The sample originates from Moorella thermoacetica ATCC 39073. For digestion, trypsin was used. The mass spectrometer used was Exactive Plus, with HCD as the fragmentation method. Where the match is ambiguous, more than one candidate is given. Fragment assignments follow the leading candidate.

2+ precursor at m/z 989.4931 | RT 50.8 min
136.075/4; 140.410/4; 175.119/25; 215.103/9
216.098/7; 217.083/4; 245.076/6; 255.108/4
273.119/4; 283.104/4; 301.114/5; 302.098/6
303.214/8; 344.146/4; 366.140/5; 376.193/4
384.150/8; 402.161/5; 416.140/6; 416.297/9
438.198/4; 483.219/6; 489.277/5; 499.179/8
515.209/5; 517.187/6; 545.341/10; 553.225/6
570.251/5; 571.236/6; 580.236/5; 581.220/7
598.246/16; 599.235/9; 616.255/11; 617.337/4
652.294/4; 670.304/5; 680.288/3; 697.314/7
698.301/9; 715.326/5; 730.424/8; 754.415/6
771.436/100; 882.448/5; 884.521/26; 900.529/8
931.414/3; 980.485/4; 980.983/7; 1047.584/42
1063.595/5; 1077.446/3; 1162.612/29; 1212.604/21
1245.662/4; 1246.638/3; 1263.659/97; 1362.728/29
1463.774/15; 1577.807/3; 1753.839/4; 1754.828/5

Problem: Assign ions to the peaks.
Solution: 771.44 y(6), 1263.66 y(10), 1047.58 y(8), 1162.61 y(9), 1362.73 y(11), 884.52 y(7), 175.12 y(1), 598.25 b(6)-H2O, 1463.77 y(12), 616.26 b(6), 545.34 y(4), 416.30 y(3), 215.10 b(2), 698.30 b(7)-NH3, 599.24 b(6)-NH3, 303.21 y(2), 216.10 int NT, 697.31 b(7)-H2O, 980.98 precursor-NH3 2+, 754.42 y(6)-NH3, 245.08 int DE, 416.14 int DEGN, 302.10 int DEG, 715.33 b(7), 515.21 b(5), 882.45 y(15) 2+, 301.11 int EGN, 402.16 int EGNT, 273.12 int GNT, 283.10 int EGN-H2O, 344.15 b(3), 980.49 precursor-H2O 2+, 255.11 int GNT-H2O, 217.08 int TD, 136.08 imm(Y), 1077.45 b(10)-NH3, 1577.81 y(13), 1246.64 y(10)-NH3

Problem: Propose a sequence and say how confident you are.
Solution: VDEGNTVTDYLPEEIKR
Confidence: almost certain, 99%

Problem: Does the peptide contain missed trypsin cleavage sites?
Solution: Number missed: 1, directly after K16.